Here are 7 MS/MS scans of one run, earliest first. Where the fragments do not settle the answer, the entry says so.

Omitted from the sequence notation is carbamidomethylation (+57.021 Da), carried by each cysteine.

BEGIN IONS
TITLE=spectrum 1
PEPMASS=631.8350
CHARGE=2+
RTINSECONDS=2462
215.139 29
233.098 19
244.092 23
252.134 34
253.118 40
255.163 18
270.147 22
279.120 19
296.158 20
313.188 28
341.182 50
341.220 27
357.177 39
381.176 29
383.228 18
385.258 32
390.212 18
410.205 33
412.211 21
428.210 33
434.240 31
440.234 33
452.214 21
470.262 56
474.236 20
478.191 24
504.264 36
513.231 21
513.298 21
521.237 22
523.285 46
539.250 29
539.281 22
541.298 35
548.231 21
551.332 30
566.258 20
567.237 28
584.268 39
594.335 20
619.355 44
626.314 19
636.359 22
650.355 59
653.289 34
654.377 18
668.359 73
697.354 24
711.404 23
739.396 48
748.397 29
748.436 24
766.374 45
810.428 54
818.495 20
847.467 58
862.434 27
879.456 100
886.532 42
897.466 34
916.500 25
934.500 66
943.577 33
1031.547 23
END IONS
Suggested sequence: IINEPTAASLAY (0.99)
PTMs: none | Calculated mass: 1261.6554 Da | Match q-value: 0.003 | Precursor neutral mass: 1261.655 Da
Assignments:
internal PTA-H2O: 252.134
y2: 253.118
internal PTA: 270.147
internal PTAA: 341.182
b3: 341.220
internal INE: 357.177
internal PTAAS: 428.210
b4: 470.262
internal PTAASL: 541.298
b6-H2O: 650.355
b6: 668.359
a7: 711.404
b7: 739.396
b8: 810.428
b9-H2O: 879.456
b9: 897.466

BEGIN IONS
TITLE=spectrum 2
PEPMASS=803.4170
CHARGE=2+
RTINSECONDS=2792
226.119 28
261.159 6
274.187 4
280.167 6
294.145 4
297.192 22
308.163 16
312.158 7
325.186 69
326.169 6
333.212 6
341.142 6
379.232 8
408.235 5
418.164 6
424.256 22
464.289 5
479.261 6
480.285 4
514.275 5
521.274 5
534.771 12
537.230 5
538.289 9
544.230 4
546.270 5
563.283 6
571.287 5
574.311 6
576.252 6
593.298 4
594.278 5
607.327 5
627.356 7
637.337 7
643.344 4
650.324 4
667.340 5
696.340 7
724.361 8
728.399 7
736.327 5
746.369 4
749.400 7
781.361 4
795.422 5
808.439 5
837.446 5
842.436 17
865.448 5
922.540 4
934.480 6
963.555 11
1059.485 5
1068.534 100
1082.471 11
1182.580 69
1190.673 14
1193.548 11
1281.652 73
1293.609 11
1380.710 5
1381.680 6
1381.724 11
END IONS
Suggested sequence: [+26.0157]-QAVVNPENTFFSVK (0.85)
PTMs: an acetaldehyde adduct on the N-terminus | Calculated mass: 1604.8199 Da | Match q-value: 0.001 | Precursor neutral mass: 1604.819 Da
Assignments:
b2: 226.119
a3: 297.192
b3-NH3: 308.163
b3: 325.186
y3: 333.212
b4: 424.256
y4: 480.285
b5-NH3: 521.274
y9^2+: 534.771
b5: 538.289
y5: 627.356
y6: 728.399
internal PENTFF: 736.327
y7: 842.436
y9: 1068.534
y10: 1182.580
y11: 1281.652
y12: 1380.710

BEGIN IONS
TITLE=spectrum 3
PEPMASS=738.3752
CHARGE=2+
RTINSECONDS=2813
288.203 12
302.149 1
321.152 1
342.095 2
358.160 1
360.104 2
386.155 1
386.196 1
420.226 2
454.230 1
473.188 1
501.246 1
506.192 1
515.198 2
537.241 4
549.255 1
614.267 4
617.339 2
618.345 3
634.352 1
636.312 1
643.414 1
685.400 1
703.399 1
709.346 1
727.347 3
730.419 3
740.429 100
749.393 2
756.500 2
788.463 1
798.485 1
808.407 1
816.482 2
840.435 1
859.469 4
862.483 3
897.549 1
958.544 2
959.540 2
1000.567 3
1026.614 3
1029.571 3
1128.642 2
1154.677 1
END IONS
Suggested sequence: [+42.0106]-EVDEVLLVGGM[+15.9949]TR (0.40)
Precursor neutral mass: 1474.736 Da
Assignments:
a3: 358.160
b3: 386.155
b4: 515.198
y5: 537.241
b5: 614.267
y6: 636.312
y7-CH4SO: 685.400
b6-H2O: 709.346
b6: 727.347
y7: 749.393
y8-CH4SO: 798.485
b7: 840.435
y8: 862.483
y9-CH4SO: 897.549

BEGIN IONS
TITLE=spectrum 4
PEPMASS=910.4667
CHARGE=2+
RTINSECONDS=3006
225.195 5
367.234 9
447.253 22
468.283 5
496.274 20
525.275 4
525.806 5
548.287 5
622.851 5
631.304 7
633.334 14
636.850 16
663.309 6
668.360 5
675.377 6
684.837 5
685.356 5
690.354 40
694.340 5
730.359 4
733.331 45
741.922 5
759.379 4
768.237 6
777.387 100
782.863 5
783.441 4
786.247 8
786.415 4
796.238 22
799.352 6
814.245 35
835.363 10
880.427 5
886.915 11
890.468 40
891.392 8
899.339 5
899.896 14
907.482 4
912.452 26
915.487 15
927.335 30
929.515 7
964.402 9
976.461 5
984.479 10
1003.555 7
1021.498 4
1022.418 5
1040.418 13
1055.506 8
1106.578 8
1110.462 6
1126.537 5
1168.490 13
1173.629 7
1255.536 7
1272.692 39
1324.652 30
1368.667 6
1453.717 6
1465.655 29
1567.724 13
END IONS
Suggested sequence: [+26.0157]-IINEPTAAALSYGMTNK (0.40)
Precursor neutral mass: 1818.919 Da
Assignments:
a2: 225.195
b3: 367.234
b4: 496.274
b9-NH3: 890.468
b9: 907.482
y9: 984.479
b10-NH3: 1003.555
y10: 1055.506
y11: 1126.537
y13: 1324.652
y14: 1453.717
y15: 1567.724

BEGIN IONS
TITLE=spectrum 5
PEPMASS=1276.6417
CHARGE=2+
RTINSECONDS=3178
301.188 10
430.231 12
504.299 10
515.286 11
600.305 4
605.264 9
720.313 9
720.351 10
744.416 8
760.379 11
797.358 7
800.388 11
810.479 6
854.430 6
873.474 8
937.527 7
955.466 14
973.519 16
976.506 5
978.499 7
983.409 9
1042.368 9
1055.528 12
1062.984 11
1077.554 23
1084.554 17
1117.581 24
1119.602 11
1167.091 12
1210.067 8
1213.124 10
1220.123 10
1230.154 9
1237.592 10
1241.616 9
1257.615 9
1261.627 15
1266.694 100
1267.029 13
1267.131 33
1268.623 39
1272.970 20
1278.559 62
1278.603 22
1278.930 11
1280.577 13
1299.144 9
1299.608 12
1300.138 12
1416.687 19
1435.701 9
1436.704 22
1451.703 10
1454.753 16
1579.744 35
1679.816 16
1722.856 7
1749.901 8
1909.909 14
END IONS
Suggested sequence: IELSSLTQTN[+0.9840]M[+15.9949]SLPFITATADGPK (0.45); else IELSSLTQ[+0.9840]TNM[+15.9949]SLPFITATADGPK (0.15)
Precursor neutral mass: 2551.269 Da
Assignments, taking the likeliest candidate:
y3: 301.188
internal SLTQ: 430.231
b7: 744.416
y8: 760.379
y9: 873.474
y18^2+: 955.466
b9: 973.519
y20^2+: 1055.528
y11: 1117.581
y23^2+: 1220.123
b13: 1435.701
y15: 1579.744
b15: 1679.816
y18: 1909.909

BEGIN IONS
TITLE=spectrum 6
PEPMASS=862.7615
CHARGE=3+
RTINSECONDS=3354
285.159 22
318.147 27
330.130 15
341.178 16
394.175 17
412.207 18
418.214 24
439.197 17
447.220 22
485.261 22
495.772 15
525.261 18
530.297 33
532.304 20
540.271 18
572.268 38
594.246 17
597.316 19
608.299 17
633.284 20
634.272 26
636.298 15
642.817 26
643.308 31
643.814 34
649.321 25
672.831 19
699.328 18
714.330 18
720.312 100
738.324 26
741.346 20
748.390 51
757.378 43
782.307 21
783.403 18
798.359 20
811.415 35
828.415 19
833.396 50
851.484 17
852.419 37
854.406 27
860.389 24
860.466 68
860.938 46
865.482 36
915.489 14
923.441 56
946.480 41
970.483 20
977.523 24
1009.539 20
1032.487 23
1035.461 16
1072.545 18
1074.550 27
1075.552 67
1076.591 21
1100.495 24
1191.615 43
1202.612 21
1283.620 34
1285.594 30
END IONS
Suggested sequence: [+26.0157]-SINPDEAVAYGAAVQGAILSGEGNEK (0.30)
Precursor neutral mass: 2585.263 Da
Assignments:
b3: 341.178
y4: 447.220
y6: 633.284
y13-NH3^2+: 642.817
y7: 720.312
y8: 833.396
b8: 852.419
b9: 923.441
y9: 946.480
y11: 1074.550
y12: 1202.612
b13: 1285.594

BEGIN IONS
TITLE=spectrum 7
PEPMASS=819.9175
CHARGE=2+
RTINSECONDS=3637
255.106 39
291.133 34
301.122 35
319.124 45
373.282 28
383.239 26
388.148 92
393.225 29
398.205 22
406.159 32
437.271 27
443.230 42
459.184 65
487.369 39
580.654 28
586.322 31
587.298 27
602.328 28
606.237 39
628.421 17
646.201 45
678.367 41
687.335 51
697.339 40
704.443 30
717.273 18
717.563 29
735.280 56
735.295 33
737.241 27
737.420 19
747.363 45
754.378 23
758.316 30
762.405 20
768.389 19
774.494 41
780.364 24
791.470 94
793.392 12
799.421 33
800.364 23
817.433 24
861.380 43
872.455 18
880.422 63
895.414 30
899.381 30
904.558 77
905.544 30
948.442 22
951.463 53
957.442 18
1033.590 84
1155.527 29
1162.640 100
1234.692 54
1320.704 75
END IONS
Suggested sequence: [+42.0106]-EFSAEEISSMILIK (0.90)
PTMs: acetylation on the N-terminus | Calculated mass: 1637.8222 Da | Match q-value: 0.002 | Precursor neutral mass: 1637.820 Da
Assignments:
a2: 291.133
b2-H2O: 301.122
b2: 319.124
y3: 373.282
b3-H2O: 388.148
b3: 406.159
b4-H2O: 459.184
b5: 606.237
y6: 704.443
b6-H2O: 717.273
b6: 735.280
y7: 791.470
y8: 904.558
y9: 1033.590
y10: 1162.640
y12: 1320.704

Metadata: Biological source: Arabidopsis thaliana. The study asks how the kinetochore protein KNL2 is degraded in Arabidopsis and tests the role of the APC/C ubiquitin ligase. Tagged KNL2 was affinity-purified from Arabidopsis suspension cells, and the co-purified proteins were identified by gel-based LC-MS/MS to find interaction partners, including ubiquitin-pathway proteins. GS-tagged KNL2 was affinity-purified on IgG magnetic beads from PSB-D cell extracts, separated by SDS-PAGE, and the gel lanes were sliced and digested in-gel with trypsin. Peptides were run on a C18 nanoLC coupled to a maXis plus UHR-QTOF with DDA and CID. Experimental condition: extract: IgG bead affinity purification, in-gel tryptic digest. Protein cleavage by trypsin. Analysis was carried out on maXis.